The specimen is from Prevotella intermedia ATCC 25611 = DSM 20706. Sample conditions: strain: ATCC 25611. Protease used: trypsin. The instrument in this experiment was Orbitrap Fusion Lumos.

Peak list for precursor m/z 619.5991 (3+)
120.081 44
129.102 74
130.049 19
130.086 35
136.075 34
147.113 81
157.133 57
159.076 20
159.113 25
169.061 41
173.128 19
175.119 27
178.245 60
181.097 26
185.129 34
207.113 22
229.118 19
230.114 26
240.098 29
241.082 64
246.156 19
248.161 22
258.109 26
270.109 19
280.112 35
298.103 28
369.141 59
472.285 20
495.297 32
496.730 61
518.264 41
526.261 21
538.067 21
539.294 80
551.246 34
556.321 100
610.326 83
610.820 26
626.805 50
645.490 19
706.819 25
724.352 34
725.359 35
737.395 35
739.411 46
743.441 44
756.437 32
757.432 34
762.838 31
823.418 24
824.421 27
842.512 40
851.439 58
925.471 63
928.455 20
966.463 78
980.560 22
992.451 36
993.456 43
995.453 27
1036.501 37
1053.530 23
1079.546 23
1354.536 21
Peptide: EGEEC[Carbamidomethyl]FIDEHM[Oxidation]GFIK
Assignment confidence: 0.90
Formula: C80H117N19O28S2
Intensity explained: 23%
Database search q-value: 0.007
Measured neutral mass: 1855.775 Da
Fragment assignments: 120.081 F immonium | 129.102 y_1-H2O+ | 130.086 y_1-NH3+ | 147.113 y_1+ | 159.076 a_2+ | 169.061 b_2-H2O+ | 298.103 b_3-H2O+ | 496.730 y_8++ | 626.805 y_10++ | 706.819 y_11++ | 928.455 y_8-CH4SO+ | 992.451 y_8+ | 993.456 y_8+ isotope